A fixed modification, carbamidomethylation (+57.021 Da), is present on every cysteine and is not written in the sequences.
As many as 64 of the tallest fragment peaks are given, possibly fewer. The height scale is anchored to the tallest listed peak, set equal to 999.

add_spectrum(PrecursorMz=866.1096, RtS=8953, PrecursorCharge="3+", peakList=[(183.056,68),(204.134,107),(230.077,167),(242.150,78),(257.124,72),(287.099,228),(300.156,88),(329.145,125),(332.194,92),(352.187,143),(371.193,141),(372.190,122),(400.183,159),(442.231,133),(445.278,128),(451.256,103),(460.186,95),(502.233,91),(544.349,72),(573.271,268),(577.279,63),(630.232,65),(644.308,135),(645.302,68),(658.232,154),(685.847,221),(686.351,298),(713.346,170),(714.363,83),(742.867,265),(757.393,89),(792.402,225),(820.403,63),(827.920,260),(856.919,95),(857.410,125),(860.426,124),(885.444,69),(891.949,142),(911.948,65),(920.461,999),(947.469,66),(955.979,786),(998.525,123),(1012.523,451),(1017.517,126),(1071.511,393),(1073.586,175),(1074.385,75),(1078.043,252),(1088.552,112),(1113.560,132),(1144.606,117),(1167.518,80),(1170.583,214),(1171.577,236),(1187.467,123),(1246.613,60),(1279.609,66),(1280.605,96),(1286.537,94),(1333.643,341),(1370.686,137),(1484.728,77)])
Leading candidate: AALDAMLAGQAVNPEQRPSVGCNVK (firm)
Chemical formula: C108H182N34O36S2; Precursor error: +6.6 ppm; Intensity explained: 52%; Bonds covered: 12 of 24; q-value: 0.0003; Neutral mass: 2595.307 Da; Residues the ladder does not order: A1-D4, P14-R17, P18-V20, G21-K25
Marked peaks: 577.28 -> y5; 860.43 -> y8; 1370.69 -> y12; 685.85 -> y12^2; 1484.73 -> y13; 742.87 -> y13^2; 792.40 -> y14^2; 827.92 -> y15^2; 891.95 -> y16^2; 920.46 -> y17^2; 955.98 -> y18^2; 1012.52 -> y19^2; 1078.04 -> y20^2; 1113.56 -> y21^2; 371.19 -> b4; 442.23 -> b5; 573.27 -> b6; 686.35 -> b7; 757.39 -> b8; 998.53 -> y9-H2O; 911.95 -> y17-NH3^2; 947.47 -> y18-NH3^2; 242.15 -> internal LAG; 257.12 -> internal AGQ; 300.16 -> internal ALD

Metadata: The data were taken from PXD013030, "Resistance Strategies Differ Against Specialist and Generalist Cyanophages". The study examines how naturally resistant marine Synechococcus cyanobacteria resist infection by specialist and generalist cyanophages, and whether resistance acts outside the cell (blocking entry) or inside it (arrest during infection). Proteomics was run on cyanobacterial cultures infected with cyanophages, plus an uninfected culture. The sample: organism: Synechococcus; treatment: cyanophage infection. Peptides were generated by digestion with trypsin. MS2 spectra: HCD, acquired on Q Exactive.